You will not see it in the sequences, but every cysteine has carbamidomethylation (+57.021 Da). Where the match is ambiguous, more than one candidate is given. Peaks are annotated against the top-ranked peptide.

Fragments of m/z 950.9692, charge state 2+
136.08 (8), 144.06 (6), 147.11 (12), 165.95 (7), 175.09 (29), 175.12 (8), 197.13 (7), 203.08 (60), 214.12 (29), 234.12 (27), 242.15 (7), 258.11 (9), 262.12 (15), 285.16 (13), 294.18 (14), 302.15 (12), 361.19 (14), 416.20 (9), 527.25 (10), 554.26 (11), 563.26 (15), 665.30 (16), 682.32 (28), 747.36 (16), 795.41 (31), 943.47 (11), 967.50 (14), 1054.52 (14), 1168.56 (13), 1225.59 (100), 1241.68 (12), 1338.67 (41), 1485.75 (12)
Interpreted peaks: y1 147.11; a2 175.09; b2 203.08; internal VN 214.12; internal NF-CO 234.12; internal IQ 242.15; internal QE 258.11; internal NF 262.12; internal AVN 285.16; y2 294.18; b3 302.15; internal VNF 361.19; b4 416.20; y4 554.26; b5 563.26; y5-NH3 665.30; y5 682.32; y6 795.41; y8 967.50; y9 1054.52; y10 1168.56; y11 1225.59; y12 1338.67; y13 1485.75
ID: MAVNFIGNSTAIQEMFK
ID confidence: 0.99
Theoretical neutral mass: 1899.9223 Da | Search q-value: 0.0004 | Observed mass: 1899.924 Da

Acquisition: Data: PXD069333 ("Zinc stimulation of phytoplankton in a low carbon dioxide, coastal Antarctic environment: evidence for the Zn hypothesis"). Conditions of this sample: organism: marine phytoplankton community (marine metagenome); material: seawater particulate biomass on GFF filter; setting: coastal Antarctic surface ocean, shipboard incubation; treatment: iron. Protease used: trypsin. What were the spectra measured on? Orbitrap Fusion.